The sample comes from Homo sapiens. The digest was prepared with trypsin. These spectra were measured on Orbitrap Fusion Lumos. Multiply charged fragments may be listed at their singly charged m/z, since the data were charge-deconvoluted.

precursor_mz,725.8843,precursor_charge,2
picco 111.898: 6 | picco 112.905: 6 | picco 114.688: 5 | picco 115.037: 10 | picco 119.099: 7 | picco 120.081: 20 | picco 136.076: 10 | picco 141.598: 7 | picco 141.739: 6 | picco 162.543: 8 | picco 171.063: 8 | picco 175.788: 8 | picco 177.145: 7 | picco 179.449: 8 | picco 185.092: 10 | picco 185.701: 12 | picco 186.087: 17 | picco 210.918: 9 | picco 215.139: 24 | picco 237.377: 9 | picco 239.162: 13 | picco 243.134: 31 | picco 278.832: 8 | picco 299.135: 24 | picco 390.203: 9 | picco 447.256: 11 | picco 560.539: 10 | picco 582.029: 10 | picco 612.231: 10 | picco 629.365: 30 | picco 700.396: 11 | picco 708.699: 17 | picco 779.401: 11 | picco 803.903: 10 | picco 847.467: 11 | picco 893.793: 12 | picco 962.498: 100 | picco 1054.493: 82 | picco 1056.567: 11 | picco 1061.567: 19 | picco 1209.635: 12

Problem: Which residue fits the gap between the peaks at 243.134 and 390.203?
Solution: The gap comes to 147.069. The residue that fits is phenylalanine (F), residue mass 147.068.

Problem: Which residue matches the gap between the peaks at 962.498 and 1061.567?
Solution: The gap amounts to 99.069; the matching residue is valine (V) at residue mass 99.068.

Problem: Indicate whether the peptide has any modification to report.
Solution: Yes, this peptide carries a heavy SILAC label on R12.

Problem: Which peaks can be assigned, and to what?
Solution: y5 at 629.365, y6 at 700.396, y7 at 847.467, y8 at 962.498, y9 at 1061.567, b2 at 243.134, b3 at 390.203, a2 at 215.139, imm F at 120.081

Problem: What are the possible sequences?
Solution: {"EIFVDFAPFLSR[Label:13C(6)15N(4)]": 0.99}